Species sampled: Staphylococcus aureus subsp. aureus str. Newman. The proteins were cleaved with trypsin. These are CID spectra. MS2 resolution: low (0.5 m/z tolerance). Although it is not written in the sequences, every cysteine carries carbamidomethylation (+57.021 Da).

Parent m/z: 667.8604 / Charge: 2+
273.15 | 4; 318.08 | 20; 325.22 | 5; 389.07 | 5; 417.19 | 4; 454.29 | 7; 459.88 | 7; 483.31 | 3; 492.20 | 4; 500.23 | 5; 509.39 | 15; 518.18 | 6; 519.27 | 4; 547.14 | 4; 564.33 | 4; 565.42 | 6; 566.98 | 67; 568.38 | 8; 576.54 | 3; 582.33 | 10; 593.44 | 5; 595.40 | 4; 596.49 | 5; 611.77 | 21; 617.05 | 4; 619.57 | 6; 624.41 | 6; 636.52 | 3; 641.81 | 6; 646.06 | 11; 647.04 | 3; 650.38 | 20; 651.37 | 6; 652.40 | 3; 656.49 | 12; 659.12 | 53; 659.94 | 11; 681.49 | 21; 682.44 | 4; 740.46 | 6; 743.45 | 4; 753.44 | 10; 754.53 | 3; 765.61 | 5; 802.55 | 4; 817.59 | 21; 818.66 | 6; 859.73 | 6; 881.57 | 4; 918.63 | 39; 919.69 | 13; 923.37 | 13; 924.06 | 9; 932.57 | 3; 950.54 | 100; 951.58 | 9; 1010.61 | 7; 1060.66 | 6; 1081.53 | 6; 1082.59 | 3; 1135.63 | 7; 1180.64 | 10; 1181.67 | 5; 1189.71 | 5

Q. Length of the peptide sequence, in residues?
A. It contains 12 residues.

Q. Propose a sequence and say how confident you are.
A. SDDVTK(+8.01)VQEAVK(+8.01) [99%]

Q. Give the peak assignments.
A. b(3) = 318.08; y(3) = 325.22; b(4) = 417.19; y(4) = 454.29; y(8)²⁺ = 459.88; b(5)-H2O = 500.23; y(9)²⁺ = 509.39; b(5) = 518.18; y(5)-H2O = 564.33; y(5)-NH3 = 565.42; y(10)²⁺ = 566.98; y(5) = 582.33; y(11)²⁺ = 624.41; prec-H2O²⁺ = 659.12; y(6) = 681.49; y(6) iso1 = 682.44; b(7) = 753.44; b(7) iso1 = 754.53; y(7) = 817.59; y(7) iso1 = 818.66; b(8) = 881.57; y(8) = 918.63; y(8) iso1 = 919.69; b(9) = 1010.61; b(10) = 1081.53; b(10) iso1 = 1082.59; b(11) = 1180.64; b(11) iso1 = 1181.67

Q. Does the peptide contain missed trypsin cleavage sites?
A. None were missed.

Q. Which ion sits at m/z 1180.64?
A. The peak at m/z 1180.64 comes from b(11), that is, the first 11 residues (SDDVTKVQEAV), charge 1+.

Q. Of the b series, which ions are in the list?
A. b3, b4, b5, b7, b8, b9, b10 and b11.

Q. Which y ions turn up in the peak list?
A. y3, y4, y5, y6, y7, y8, y9, y10 and y11.